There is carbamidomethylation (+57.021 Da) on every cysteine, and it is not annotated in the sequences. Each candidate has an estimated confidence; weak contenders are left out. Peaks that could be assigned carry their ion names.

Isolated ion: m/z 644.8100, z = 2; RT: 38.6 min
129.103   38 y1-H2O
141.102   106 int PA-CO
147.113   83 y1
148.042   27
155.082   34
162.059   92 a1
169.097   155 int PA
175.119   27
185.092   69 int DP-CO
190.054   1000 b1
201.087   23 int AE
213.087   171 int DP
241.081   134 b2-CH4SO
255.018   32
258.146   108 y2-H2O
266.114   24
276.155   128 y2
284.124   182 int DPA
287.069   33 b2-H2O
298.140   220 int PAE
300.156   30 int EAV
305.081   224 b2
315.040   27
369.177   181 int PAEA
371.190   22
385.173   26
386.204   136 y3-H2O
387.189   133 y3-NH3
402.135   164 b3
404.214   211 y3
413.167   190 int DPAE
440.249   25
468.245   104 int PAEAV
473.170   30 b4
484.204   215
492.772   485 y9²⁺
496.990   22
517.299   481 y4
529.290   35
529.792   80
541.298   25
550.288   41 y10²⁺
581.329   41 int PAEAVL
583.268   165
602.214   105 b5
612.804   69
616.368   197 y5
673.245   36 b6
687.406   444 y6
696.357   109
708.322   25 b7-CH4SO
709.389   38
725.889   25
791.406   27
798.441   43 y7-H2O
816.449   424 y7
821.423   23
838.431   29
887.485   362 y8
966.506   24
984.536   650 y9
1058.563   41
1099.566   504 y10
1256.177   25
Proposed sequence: (ac)-M(ox)DPAEAVLQEK
P(correct): 99%
Elemental formula: C54H89N13O21S | Calculated monoisotopic mass: 1287.6017 Da | Intensity explained: 87% | Measured neutral mass: 1287.605 Da | Residues whose order the peaks leave open: none

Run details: The sample was prepared from Homo sapiens. Digestion protease: trypsin. Fragmentation | HCD.